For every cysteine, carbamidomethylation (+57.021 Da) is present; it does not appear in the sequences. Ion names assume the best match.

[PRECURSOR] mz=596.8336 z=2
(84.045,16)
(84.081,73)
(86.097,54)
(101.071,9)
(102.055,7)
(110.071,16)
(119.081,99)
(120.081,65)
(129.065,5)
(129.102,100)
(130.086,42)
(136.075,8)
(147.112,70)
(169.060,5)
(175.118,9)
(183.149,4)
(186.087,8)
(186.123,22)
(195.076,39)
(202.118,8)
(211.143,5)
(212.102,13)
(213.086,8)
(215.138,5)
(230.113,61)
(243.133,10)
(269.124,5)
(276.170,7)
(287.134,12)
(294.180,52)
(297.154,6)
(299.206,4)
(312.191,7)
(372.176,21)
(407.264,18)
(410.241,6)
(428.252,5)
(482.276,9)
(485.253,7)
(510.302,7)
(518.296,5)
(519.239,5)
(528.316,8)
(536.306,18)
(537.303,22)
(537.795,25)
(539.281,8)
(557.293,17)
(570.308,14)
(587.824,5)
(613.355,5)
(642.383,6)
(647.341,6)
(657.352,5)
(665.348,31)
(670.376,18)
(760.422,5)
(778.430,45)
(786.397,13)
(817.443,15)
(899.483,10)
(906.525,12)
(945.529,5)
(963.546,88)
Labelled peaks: 147.112 (y1+), 294.180 (y2+), 407.264 (y3+), 536.306 (y4+), 665.348 (y5+), 778.430 (y6+), 906.525 (y7+), 963.546 (y8+), 482.276 (y8++), 230.113 (b2+), 287.134 (b3+), 528.316 (b5+), 657.352 (b6+), 786.397 (b7+), 899.483 (b8+), 129.102 (y1-H2O+), 130.086 (y1-NH3+), 276.170 (y2-H2O+), 518.296 (y4-H2O+), 647.341 (y5-H2O+), 760.422 (y6-H2O+), 945.529 (y8-H2O+), 537.303 (y9-H2O++), 537.795 (y9-NH3++), 212.102 (b2-H2O+), 213.086 (b2-NH3+), 269.124 (b3-H2O+), 510.302 (b5-H2O+), 202.118 (a2+), 587.824 (prec-H2O++), 186.087 (int QG), 186.123 (int GK), 215.138 (int IE-CO), 243.133 (int IE), 299.206 (int GKI), 372.176 (int IEE), 428.252 (int GKIE), 84.045 (E-H2O immonium), 84.081 (K-NH3 immonium), 86.097 (L/I immonium), 101.071 (Q immonium), 102.055 (E immonium), 120.081 (F immonium)
Suggested sequence: TQGKIEELFK - high
Modified residues: none
Molecular formula: C54H89N13O17
Neutral mass: 1191.653 Da
Stretches of unproven order: T1-Q2

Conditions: Protein digestion was performed with trypsin.